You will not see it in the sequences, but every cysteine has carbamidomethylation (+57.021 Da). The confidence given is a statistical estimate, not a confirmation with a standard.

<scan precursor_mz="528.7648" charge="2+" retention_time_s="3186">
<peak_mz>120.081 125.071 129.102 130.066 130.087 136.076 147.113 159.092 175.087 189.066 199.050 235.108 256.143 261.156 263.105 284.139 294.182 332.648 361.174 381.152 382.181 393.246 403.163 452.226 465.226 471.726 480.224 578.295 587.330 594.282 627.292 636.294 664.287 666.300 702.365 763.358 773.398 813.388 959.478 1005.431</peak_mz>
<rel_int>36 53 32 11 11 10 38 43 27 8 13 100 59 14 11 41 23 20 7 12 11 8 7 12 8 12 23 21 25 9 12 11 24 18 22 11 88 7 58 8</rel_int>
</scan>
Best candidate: PWADGHVFK (confident, 99%)
Modifications: none
Error: -3.6 ppm
Share of listed intensity explained: 61%
Cleavages seen: 7 of 8
Precursor neutral mass: 1055.515 Da
Stretches of unproven order: G5-H6
Labelled peaks: 147.113 [y1], 294.182 [y2], 393.246 [y3], 587.330 [y5], 702.365 [y6], 773.398 [y7], 959.478 [y8], 284.139 [b2], 664.287 [b6], 332.648 [b6++], 763.358 [b7], 382.181 [b7++], 129.102 [y1-H2O], 130.087 [y1-NH3], 471.726 [y8-NH3++], 256.143 [a2], 636.294 [a6], 381.152 [ADGH internal], 120.081 [Imm-F], 159.092 [Imm-W]

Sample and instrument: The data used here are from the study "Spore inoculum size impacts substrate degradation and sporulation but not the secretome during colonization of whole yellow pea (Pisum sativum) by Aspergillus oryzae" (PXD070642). The study's record names Lathyrus oleraceus and Aspergillus oryzae RIB40. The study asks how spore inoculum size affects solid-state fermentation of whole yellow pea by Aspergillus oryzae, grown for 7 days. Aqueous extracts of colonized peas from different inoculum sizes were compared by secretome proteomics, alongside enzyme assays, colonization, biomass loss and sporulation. Protein digestion was performed with trypsin. The experiment used Orbitrap Exploris 480 as its mass spectrometer.